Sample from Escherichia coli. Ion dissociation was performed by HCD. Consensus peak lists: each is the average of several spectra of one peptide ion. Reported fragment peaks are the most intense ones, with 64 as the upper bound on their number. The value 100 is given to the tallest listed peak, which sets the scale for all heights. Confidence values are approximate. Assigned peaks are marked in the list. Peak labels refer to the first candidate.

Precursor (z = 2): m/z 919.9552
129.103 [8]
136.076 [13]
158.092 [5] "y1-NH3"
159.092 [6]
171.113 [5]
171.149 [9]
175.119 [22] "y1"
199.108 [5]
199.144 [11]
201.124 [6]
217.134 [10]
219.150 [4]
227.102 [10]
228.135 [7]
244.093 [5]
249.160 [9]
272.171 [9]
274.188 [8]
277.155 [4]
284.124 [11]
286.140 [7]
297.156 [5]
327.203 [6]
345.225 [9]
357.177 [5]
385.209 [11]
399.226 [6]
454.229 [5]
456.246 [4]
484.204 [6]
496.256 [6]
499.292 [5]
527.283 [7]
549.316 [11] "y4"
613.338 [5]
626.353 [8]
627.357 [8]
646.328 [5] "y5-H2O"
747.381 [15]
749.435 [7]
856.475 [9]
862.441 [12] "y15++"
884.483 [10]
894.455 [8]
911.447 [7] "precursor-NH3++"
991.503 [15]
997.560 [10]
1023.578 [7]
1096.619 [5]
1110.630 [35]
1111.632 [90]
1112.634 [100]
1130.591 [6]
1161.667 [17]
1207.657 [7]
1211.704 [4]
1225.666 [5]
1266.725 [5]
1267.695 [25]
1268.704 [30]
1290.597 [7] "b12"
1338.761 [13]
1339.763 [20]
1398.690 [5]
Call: DRFAEGLETVGDNFLR (60%)